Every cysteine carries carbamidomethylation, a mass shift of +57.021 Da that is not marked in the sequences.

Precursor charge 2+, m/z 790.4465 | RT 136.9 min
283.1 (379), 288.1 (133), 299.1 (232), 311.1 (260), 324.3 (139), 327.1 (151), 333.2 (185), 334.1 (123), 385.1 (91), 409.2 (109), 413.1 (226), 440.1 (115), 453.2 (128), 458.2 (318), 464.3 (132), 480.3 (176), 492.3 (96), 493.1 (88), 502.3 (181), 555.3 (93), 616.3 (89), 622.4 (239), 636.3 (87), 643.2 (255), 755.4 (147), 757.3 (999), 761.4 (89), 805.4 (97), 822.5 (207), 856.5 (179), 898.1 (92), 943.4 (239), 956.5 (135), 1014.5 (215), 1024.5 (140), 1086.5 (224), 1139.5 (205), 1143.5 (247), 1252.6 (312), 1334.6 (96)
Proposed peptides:
1) LPLIEASVPQVEER, high
Modifications: none | Elemental formula: C70H118N18O23 | Calculated monoisotopic mass: 1578.8617 Da | Error: +10.6 ppm | Intensity explained: 32% | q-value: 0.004 | Order not fixed by the main ion series: L1-L3, P9-R14
Identified fragments: 757.3 y6, 856.5 y7, 943.4 y8, 1014.5 y9, 1143.5 y10, 324.3 b3, 643.2 y5-NH3, 805.4 b8-H2O, 409.2 a4

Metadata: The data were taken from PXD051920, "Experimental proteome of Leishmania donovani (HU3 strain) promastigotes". The specimen is from Leishmania donovani. Experimental condition: strain: HU3; material: promastigote cells; time: mid-logarithmic growth phase; medium: RPMI with 10% fetal bovine serum and hemin. Peptides were produced with trypsin as the protease. The instrument used was LTQ Orbitrap Velos. Expect fragment mass errors of up to 0.5 m/z.